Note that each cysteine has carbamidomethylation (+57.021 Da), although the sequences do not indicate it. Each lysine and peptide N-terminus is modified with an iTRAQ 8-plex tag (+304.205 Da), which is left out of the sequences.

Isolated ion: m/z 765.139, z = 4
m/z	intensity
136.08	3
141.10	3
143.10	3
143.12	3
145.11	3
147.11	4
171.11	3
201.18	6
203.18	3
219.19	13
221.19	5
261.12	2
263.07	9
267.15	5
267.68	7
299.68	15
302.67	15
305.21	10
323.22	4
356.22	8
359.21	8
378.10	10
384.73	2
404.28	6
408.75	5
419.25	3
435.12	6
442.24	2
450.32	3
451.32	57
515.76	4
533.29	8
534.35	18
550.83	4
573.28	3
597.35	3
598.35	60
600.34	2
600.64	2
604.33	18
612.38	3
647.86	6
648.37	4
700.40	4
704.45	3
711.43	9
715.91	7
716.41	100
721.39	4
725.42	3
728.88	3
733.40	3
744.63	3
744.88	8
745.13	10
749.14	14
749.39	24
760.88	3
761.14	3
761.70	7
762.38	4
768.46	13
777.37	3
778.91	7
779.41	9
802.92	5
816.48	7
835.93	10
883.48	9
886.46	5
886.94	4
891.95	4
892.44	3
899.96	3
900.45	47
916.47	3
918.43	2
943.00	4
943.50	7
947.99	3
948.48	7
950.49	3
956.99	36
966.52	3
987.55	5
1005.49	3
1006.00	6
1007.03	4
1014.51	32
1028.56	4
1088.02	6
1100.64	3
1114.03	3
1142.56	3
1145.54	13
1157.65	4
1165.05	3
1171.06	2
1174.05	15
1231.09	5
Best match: NNAIVGNIGHFDNEIDM(ox)DGLM(ox)K
How sure: 99%
Bond coverage: 19 of 21
Source protein: Adenosylhomocysteinase (PHATRDRAFT_18319, B7FT14)
Location: 339-360
Organism: Phaeodactylum tricornutum
Measured neutral mass: 3056.527 Da
Order not fixed by the main ion series: N1-N2, G6-N7
Labelled peaks: 143.12: int(IG-28) | 171.11: int(IG) | 261.12: int(LM(ox)) | 263.07: int(DM(ox)) | 267.68: y2-64(2+) | 299.68: y2(2+) | 305.21: intact tag | 356.22: y3(2+) | 378.10: int(DM(ox)D) | 384.73: y4(2+) | 435.12: int(DM(ox)DG) | 442.24: y5(2+) | 451.32: y1 | 515.76: y6(2+) | 533.29: b2 | 534.35: y2-64 | 573.28: y7(2+) | 598.35: y2 | 604.33: b3 | 647.86: b10(2+) | 711.43: y3 | 721.39: b11(2+) | 749.14: precursor-64(4+) | 749.39: precursor-64(4+) M+1 | 760.88: precursor-17(4+) | 768.46: y4 | 778.91: b12(2+) | 779.41: b12(2+) M+1 | 816.48: b5 | 835.93: b13(2+) | 883.48: y5 | 891.95: b14-17(2+) | 900.45: b14(2+) | 947.99: b15-18(2+) | 948.48: b15-17(2+) | 956.99: b15(2+) | 966.52: y6-64 | 987.55: b7 | 1005.49: b16-18(2+) | 1006.00: b16-17(2+) | 1014.51: b16(2+) | 1088.02: b17(2+) | 1100.64: b8 | 1145.54: y7 | 1157.65: b9 | 1165.05: b19-18(2+) | 1171.06: y18(2+) | 1174.05: b19(2+)

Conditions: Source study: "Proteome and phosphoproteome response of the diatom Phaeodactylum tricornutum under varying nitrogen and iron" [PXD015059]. Sample: Phaeodactylum tricornutum. Conditions of this sample: material: cells. Digestion enzyme: trypsin. Instrument = LTQ Orbitrap Velos.